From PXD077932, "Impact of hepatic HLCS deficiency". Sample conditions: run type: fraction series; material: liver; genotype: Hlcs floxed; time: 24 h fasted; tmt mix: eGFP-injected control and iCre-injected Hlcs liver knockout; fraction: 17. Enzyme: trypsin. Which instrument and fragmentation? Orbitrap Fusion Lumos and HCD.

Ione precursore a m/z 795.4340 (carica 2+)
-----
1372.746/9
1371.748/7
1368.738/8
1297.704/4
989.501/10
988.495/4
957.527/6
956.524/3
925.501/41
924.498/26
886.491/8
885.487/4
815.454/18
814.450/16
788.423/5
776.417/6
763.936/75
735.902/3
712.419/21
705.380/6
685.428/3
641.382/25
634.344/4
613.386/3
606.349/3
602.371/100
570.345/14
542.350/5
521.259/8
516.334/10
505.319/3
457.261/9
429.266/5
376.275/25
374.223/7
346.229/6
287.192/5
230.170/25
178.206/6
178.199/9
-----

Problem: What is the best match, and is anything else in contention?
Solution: (tmt)-GSM(ox)IAAPDPEK(tmt)
P(correct): 0.99

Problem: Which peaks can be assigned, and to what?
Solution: 230.170 -> whole tag; 287.192 -> b1; 346.229 -> a2; 374.223 -> b2; 376.275 -> y1; 457.261 -> b3-CH4SO; 505.319 -> y2; 521.259 -> b3; 570.345 -> b4-CH4SO; 602.371 -> y3; 606.349 -> a4; 634.344 -> b4; 641.382 -> b5-CH4SO; 705.380 -> b5; 712.419 -> b6-CH4SO; 776.417 -> b6; 814.450 -> y5; 885.487 -> y6; 924.498 -> b8-CH4SO; 956.524 -> y7; 988.495 -> b8

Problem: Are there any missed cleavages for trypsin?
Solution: Zero.

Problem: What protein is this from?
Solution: Alpha-mannosidase 2C1 (Man2c1, Q91W89), residues 158 to 168.

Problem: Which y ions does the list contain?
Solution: y1, y2, y3, y5, y6 and y7.